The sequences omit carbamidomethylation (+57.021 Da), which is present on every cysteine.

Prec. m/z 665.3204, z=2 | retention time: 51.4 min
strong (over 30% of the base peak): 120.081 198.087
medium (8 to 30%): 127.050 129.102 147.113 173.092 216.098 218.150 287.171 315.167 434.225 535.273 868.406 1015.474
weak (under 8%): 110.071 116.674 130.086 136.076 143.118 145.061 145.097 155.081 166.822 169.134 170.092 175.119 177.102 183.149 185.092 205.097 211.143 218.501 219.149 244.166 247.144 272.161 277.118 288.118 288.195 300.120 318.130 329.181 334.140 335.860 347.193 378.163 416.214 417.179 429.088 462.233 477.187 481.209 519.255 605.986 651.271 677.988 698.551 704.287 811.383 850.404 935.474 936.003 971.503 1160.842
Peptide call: (carb)-TAVFGFETSEAK [firm]
Modifications: carbamylation on the N-terminus | Elemental formula: C59H88N14O21 | Precursor error: +1.1 ppm | Share of listed intensity explained: 73% | Organism: Homo sapiens | Observed mass: 1328.626 Da
Fragment annotation:
120.08	imm. F
129.10	y1-H2O
130.09	y1-NH3
145.06	b1
147.11	y1
177.10	internal FG-CO
198.09	b2-H2O
205.10	internal FG
216.10	b2
218.15	y2
219.15	internal VF-CO
247.14	internal VF
277.12	internal FE
287.17	a3
288.12	internal SEA
300.12	internal ETS-H2O
315.17	b3
318.13	internal ETS
329.18	y3-H2O
334.14	internal GFE
347.19	y3
416.21	y4-H2O
434.23	y4
462.23	b4
481.21	internal FGFE
519.26	b5
535.27	y5
811.38	y7
868.41	y8
1015.47	y9

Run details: Sampled organism(s): Homo sapiens. Recorded for this sample: clinical group: histologically normal; time: adult; material: CD4+ T cells; extract: basic reversed-phase peptide fractionation; method: basic reversed-phase fractionation, LTQ Orbitrap Velos; fraction: 07. The peptides result from digestion with trypsin. Peptide fragmentation: HCD.